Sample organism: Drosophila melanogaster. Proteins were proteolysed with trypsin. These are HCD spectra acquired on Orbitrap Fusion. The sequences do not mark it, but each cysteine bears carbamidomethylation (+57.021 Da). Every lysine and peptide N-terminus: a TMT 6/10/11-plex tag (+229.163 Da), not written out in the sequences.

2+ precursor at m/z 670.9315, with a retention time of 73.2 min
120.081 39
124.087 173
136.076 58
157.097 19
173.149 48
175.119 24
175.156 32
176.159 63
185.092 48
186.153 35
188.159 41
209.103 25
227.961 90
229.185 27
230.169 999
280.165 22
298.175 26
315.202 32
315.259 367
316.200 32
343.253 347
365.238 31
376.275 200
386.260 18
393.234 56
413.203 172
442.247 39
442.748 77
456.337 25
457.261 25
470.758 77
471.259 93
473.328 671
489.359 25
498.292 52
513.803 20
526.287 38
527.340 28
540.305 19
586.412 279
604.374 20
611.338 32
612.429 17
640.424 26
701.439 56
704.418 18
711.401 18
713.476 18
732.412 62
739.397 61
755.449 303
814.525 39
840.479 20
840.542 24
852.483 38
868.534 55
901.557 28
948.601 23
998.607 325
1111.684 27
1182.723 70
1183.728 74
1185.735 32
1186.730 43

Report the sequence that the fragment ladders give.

In neutral form, the 2+ precursor at m/z 670.9315 has a mass of 1339.848 Da.

y series, reading in from the C-terminus, initial value water plus a proton (19.018):
y1 376.275: +357.257 = K(+229.16)
y2 473.328: +97.053 = P
y3 586.412: +113.084 = L/I
y4 701.439: +115.027 = D
y5 814.525: +113.086 = L/I
y6 901.557: +87.032 = S
y7 998.607: +97.050 = P
MH+ exceeds the last y ion by 342.25, corresponding to L/I with the terminal +229.16

Start at 1.007 (a proton) and follow the b series from the N-terminus:
b1 343.253: +342.246 = L/I with the terminal +229.16
b3 527.340: +184.087 = maybe P + S; order not shown
b4 640.424: +113.084 = L/I
b5 755.449: +115.025 = D
b6 868.534: +113.085 = L/I
Gap from the last b ion to MH+ - H2O: 454.31 = maybe K(+229.16) + P; order not shown

The matched peptide is LPSLDLPK, calculated mass 1339.848 Da. The mass differences alone cannot distinguish L from I.

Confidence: very high
Assigned peaks:
157.097  int. PS-CO
185.092  int. PS
230.169  tag ion
280.165  int. PSL-H2O
298.175  int. PSL
315.259  a1
343.253  b1
376.275  y1
413.203  int. PSLD
473.328  y2
526.287  int. PSLDL
527.340  b3
586.412  y3
612.429  a4
640.424  b4
701.439  y4
755.449  b5
814.525  y5
840.542  a6
868.534  b6
901.557  y6
998.607  y7